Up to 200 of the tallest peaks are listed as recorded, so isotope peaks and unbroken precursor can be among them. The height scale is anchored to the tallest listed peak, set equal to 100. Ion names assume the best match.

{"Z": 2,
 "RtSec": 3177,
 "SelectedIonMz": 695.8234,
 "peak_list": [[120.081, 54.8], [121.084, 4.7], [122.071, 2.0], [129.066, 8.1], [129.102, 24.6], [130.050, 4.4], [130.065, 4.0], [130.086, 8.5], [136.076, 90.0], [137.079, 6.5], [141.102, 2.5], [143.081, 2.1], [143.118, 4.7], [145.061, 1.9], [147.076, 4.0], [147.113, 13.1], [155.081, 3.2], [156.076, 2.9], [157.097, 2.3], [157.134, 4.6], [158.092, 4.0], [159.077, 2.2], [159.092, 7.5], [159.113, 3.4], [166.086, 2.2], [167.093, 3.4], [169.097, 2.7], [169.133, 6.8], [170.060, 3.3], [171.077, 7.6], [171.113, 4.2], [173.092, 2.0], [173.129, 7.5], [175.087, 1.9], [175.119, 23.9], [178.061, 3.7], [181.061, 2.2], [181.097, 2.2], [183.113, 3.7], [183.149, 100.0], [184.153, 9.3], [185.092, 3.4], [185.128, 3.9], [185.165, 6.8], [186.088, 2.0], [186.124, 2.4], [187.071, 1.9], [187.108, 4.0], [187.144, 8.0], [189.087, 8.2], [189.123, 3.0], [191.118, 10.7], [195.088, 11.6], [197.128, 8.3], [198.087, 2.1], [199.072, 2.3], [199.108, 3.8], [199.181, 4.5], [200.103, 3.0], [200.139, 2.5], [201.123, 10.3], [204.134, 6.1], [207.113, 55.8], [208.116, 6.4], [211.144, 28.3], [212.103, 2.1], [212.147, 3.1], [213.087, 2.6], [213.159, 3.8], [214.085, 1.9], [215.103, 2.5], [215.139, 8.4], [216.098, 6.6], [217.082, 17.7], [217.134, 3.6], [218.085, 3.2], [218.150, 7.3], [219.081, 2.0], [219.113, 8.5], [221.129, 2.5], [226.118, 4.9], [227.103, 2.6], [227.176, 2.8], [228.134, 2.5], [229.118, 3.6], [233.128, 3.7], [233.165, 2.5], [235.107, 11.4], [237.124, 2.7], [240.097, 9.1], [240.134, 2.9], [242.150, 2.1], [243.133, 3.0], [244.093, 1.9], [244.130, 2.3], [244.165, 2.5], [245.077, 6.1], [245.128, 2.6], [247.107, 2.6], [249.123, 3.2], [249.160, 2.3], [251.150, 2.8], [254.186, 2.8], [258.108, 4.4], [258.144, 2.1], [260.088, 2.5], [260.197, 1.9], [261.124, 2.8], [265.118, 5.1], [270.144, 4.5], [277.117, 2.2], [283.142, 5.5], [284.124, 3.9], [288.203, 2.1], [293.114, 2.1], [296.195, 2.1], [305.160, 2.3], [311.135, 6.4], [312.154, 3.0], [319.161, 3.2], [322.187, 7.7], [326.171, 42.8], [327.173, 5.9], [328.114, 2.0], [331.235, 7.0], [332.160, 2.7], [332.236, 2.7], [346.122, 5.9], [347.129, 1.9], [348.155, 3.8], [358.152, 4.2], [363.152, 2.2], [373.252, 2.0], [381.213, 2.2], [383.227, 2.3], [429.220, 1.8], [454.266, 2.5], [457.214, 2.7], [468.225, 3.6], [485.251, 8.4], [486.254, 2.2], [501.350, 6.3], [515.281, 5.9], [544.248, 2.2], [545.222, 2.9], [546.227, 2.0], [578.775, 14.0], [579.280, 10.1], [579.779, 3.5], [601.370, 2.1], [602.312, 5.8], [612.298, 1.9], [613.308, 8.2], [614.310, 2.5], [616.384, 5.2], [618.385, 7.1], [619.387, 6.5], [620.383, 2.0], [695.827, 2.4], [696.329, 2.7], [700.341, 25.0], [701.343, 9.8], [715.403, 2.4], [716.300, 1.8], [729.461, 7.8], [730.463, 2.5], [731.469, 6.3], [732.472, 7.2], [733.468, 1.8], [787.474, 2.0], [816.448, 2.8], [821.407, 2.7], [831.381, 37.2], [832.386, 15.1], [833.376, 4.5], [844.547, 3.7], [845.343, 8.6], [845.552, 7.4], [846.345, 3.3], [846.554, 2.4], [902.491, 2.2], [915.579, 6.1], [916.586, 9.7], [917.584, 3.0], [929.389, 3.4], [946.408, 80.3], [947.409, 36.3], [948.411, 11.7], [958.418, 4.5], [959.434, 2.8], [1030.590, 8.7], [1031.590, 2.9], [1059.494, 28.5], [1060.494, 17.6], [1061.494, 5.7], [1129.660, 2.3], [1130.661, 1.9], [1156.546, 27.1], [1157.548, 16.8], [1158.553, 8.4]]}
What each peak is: 175.119 is y1 +R, 322.187 is y2 +F, 485.251 is y3 +Y, 613.308 is y4 +Q, 700.341 is y5 +S, 831.381 is y6 +M, 946.408 is y7 +D, 1059.494 is y8 +L, 1156.546 is y9 +P, 578.775 is y9++, 235.107 is b2 +AY, 332.160 is b3 +P, 158.092 is y1-NH3, 305.160 is y2-NH3, 468.225 is y3-NH3, 929.389 is y7-NH3, 207.113 is a2, 695.827 is precursor++, 183.149 is internal PL-CO, 198.087 is internal SQ-H2O, 201.123 is internal LD-CO, 211.144 is internal PL, 216.098 is internal SQ, 219.081 is internal MS, 229.118 is internal LD, 233.128 is internal YP-CO, 261.124 is internal YP, 326.171 is internal PLD, 457.214 is internal PLDM, 120.081 is immonium F, 136.076 is immonium Y, 121.084 is immonium F iso1, 137.079 is immonium Y iso1, 184.153 is internal PL-CO iso1, 208.116 is a2 iso1, 212.147 is internal PL iso1, 327.173 is internal PLD iso1, 486.254 is y3 iso1, 579.280 is y9++ iso1, 579.779 is y9++ iso2, 614.310 is y4 iso1, 696.329 is precursor++ iso1, 701.343 is y5 iso1, 832.386 is y6 iso1, 947.409 is y7 iso1, 948.411 is y7 iso2, 1060.494 is y8 iso1, 1061.494 is y8 iso2, 1157.548 is y9 iso1, 1158.553 is y9 iso2
Top candidate: AYPLDMSQYFR
Posterior probability: 99%
Modified residues: none; Mass error: -4.7 ppm; Share of listed intensity explained: 58%; Bonds covered: 9 of 10; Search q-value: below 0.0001; Species: Mus musculus; Precursor neutral mass: 1389.632 Da; Specificity: one end was not made by the enzyme; Residues the ladder does not order: A1-Y2

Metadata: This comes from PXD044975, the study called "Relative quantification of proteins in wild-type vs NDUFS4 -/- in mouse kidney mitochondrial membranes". Source organism: Mus musculus. Sample conditions: material: kidney mitochondrial membranes; genotype: wild type; health: healthy; time: age 4-5 weeks. The enzyme used for digestion was trypsin. The peptide ions were fragmented by HCD; the mass spectrometer was Q Exactive HF.